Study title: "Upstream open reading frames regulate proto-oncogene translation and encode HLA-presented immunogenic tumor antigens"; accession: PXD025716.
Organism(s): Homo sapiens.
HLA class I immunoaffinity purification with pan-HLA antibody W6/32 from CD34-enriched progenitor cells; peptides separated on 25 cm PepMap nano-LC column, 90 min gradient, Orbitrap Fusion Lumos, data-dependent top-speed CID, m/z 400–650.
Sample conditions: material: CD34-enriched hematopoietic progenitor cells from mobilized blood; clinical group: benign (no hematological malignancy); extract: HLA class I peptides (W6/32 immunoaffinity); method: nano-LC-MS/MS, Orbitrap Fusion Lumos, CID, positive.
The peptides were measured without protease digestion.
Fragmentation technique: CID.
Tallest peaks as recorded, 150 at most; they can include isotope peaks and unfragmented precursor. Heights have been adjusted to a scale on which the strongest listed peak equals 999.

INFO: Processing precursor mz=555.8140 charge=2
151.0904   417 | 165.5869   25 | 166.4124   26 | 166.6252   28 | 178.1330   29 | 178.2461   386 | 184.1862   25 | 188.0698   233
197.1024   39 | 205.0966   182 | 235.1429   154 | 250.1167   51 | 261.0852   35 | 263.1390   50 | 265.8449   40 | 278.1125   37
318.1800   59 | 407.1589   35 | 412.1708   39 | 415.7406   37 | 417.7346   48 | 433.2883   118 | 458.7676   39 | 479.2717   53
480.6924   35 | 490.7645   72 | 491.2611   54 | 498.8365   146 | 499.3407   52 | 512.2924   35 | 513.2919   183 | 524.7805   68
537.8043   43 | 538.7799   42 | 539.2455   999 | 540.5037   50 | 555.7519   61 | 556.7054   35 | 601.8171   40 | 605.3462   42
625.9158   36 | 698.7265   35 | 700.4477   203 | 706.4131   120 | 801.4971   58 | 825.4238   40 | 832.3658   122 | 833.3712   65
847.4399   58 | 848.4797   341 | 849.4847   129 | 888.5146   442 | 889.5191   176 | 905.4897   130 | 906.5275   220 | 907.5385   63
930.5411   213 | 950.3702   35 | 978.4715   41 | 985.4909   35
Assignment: VYTKTISLW (prob. 99%)
Modifications: none
Calculated mass: 1109.6121 Da
Precursor mass error: +1.2 ppm
Intensity explained: 29%
Backbone bonds with an ion: 4 of 8
Organism: Homo sapiens
Precursor neutral mass: 1109.613 Da
Residues whose order the peaks leave open: V1-Y2, T3-I6
Ion assignments: y1 = 205.0966 | y2 = 318.1800 | y7 = 848.4797 | b2 = 263.1390 | b6 = 706.4131 | b8 = 906.5275 | y7-H2O(2+) = 415.7406 | b8-H2O = 888.5146 | a2 = 235.1429 | y7 iso1 = 849.4847 | b8-H2O iso1 = 889.5191 | b8 iso1 = 907.5385